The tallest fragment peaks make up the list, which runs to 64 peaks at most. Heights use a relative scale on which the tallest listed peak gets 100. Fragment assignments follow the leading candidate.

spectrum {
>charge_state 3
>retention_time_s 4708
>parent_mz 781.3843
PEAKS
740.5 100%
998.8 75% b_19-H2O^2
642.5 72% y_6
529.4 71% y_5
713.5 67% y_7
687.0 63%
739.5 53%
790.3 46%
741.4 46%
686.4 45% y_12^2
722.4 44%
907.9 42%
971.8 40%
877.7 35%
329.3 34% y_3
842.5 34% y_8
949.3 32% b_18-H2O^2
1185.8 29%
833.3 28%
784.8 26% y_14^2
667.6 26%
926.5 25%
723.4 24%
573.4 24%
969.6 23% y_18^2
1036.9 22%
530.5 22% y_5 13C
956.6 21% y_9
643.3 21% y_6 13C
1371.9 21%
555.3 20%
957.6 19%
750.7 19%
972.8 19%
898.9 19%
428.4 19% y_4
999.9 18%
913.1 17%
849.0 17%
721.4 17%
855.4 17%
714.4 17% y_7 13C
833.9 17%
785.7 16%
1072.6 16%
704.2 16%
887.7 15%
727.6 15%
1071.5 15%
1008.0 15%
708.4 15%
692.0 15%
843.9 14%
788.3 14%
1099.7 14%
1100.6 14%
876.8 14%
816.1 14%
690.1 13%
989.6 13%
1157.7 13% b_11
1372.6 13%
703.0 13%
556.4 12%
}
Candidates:
#1 TTTTNAGQPVWNDNEALTVGPR	confident, 99%
PTMs: none
Formula: C99H156N30O36
Monoisotopic mass: 2341.1299 Da
Bond coverage: 11 of 21

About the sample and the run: Species listed for the study: Triticum aestivum and [Pennisetum] glaucum subsp. monodii. Protein cleavage by trypsin. Acquisition: CID on LTQ Orbitrap Elite. Fragment tolerance: 0.5 m/z.